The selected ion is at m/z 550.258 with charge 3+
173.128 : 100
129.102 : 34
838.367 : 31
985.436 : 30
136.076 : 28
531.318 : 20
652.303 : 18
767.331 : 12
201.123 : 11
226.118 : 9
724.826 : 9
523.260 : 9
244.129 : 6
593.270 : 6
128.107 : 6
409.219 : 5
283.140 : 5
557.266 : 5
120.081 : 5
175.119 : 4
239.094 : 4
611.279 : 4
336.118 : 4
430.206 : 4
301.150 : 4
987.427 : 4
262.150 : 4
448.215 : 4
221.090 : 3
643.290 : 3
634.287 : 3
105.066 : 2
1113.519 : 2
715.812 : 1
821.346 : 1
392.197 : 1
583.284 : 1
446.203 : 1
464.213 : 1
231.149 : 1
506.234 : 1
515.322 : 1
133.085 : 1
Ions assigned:
m/z 120.081: immonium F
m/z 136.076: immonium Y
m/z 173.128: a2
m/z 175.119: y1
m/z 201.123: b2
m/z 221.090: internal YG
m/z 244.129: internal DK
m/z 262.150: y2
m/z 301.150: internal GDK
m/z 336.118: internal YGD
m/z 392.197: y3-NH3
m/z 409.219: y3
m/z 448.215: internal GDKF
m/z 464.213: internal YGDK
m/z 506.234: y4-NH3
m/z 523.260: y4
m/z 557.266: y9++
m/z 634.287: y5-H2O
m/z 643.290: y11++
m/z 652.303: y5
m/z 715.812: y12-H2O++
m/z 724.826: y12++
m/z 767.331: y6
m/z 821.346: y7-NH3
m/z 838.367: y7
m/z 985.436: y8
m/z 1113.519: y9
ID: SIYGDKFADENFSR
Est. probability: 99%
Alternatives: none
Modified residues: none
Calculated monoisotopic mass: 1647.7529 Da
Share of listed intensity explained: 75%
Protein: Peptidyl-prolyl cis-trans isomerase (AFUA_2G03720, Q4WHY9)
Stretches of unproven order: S1-I2, G4-D5

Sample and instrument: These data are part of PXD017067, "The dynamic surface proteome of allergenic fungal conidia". The sample was digested using trypsin. The instrument was Q Exactive.